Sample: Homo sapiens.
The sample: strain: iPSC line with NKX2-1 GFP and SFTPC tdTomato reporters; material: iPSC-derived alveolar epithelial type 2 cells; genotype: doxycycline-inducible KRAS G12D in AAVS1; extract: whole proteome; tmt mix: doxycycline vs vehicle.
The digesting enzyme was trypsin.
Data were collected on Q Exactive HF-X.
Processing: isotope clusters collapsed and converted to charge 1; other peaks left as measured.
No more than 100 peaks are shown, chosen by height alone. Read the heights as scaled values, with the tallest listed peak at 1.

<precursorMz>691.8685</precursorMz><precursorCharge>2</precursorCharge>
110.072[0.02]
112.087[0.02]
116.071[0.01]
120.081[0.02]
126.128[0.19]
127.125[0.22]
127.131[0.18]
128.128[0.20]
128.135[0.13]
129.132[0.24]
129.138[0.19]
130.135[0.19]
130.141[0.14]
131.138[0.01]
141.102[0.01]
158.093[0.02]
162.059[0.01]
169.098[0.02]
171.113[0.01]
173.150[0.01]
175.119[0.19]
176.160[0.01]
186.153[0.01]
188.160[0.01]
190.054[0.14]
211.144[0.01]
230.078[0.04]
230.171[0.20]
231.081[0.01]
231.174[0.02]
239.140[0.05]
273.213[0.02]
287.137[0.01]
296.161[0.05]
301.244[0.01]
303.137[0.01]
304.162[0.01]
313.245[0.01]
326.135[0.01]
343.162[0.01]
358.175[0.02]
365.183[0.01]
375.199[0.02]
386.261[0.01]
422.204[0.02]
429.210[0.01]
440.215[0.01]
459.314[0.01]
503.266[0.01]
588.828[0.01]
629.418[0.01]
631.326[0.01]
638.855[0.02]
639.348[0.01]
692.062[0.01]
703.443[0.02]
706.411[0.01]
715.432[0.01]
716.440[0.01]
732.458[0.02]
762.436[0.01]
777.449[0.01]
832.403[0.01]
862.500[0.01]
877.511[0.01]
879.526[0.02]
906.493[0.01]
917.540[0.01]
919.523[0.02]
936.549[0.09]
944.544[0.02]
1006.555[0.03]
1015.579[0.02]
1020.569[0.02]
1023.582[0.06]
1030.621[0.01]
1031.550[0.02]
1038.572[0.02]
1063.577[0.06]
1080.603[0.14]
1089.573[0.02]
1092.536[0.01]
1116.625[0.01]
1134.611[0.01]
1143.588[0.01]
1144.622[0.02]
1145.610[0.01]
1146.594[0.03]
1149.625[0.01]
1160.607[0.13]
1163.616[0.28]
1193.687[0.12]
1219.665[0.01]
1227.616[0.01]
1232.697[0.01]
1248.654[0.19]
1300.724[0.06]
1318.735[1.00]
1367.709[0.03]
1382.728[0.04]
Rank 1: (+42.01)-M(+15.99)LGSGFK(+229.16)AER
Estimated probability: 99%
Close rivals: n/a
Elemental formula: C57[13C]4H100N15[15N]O18S | Precursor mass error: -0.2 ppm | Matched intensity: 57% | Backbone bonds with an ion: 9 of 9 | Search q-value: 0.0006 | Organism: Homo sapiens | Order taken from the database: none
Fragment annotation: y1 (175.119), y2 (304.162), y3 (375.199), y4 (732.458), y5 (879.526), y6 (936.549), y7 (1023.582), y8 (1080.603), y9 (1193.687), b1 (190.054), b2 (303.137), y1-NH3 (158.093), y2-NH3 (287.137), y3-NH3 (358.175), y4-NH3 (715.432), y5-NH3 (862.500), y6-NH3 (919.523), y7-NH3 (1006.555), y8-NH3 (1063.577), y9-NH3^2+ (588.828), b2-CH4SO (239.140), b3-CH4SO (296.161), b5-CH4SO (440.215), b7-CH4SO (944.544), b8-CH4SO (1015.579), b9-CH4SO (1144.622), a1 (162.059), prec (1382.728), Imm-R-NH3 (112.087), Imm-F (120.081), intact tag (230.171), tag reporter (126.128), tag reporter (127.125), tag reporter (127.131), tag reporter (128.128), tag reporter (128.135), tag reporter (129.132), tag reporter (129.138), tag reporter (130.135), tag reporter (130.141), tag reporter (131.138), intact tag iso1 (231.174)